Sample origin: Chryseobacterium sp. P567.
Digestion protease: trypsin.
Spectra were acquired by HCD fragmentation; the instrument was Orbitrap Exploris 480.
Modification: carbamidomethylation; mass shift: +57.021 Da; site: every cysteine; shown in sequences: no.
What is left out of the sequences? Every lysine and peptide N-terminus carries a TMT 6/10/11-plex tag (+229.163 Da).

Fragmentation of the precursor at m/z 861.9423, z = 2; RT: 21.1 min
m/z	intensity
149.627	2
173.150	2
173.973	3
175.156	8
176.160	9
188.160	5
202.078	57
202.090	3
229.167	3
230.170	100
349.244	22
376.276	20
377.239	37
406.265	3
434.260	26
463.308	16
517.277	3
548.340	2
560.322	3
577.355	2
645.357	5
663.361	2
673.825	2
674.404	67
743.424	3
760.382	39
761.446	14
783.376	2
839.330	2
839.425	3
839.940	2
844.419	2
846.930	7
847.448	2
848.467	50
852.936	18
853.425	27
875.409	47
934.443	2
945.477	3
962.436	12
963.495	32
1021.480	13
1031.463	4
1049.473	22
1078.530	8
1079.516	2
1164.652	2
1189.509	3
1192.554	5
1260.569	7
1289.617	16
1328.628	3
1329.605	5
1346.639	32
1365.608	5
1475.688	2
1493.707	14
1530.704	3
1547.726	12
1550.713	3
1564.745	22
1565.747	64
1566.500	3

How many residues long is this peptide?
Length: 12 residues.

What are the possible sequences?
FGPNDDSSPNSK
Conf.: 99%
Not ruled out: none in contention

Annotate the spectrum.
{"230.170": "cleaved tag", "349.244": "a_1", "376.276": "y_1", "377.239": "b_1", "406.265": "a_2", "434.260": "b_2", "463.308": "y_2", "560.322": "y_3-NH3", "577.355": "y_3", "645.357": "b_4", "673.825": "y_11^2", "674.404": "y_4", "743.424": "y_5-H2O", "760.382": "b_5", "848.467": "y_6", "852.936": "parent-H2O^2", "853.425": "parent-NH3^2", "875.409": "b_6", "934.443": "a_7", "945.477": "y_7-H2O", "962.436": "b_7", "963.495": "y_7", "1021.480": "a_8", "1031.463": "b_8-H2O", "1049.473": "b_8", "1078.530": "y_8", "1192.554": "y_9", "1260.569": "b_10", "1289.617": "y_10", "1328.628": "y_11-H2O", "1346.639": "y_11"}